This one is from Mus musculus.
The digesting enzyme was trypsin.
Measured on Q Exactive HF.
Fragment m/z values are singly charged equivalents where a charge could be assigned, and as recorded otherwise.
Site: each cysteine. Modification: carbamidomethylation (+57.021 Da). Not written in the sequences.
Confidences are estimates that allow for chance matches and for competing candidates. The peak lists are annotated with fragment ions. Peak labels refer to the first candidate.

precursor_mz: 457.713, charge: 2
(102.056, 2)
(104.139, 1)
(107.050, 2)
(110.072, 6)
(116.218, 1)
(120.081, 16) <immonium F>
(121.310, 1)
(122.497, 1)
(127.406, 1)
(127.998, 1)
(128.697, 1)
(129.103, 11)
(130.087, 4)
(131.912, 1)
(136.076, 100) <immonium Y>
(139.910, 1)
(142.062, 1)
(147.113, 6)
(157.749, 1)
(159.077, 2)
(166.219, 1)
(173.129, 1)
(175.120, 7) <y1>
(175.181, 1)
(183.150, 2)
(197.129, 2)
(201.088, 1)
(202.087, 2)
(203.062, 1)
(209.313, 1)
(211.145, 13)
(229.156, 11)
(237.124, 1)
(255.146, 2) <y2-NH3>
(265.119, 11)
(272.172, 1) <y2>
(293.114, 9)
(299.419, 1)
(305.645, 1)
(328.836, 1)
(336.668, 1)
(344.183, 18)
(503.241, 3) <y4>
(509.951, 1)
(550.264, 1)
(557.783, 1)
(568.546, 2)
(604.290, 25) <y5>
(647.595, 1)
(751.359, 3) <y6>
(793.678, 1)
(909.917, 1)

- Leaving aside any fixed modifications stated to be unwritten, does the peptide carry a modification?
  No, there is none to report.

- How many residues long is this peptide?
  The peptide is 7 residues long.

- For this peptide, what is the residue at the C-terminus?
  R (arginine).

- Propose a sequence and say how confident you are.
  YFTCAPR [probable, 95%]

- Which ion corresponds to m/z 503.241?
  Ion y4 is the peak at m/z 503.241: the last 4 residues (CAPR), charge 1+.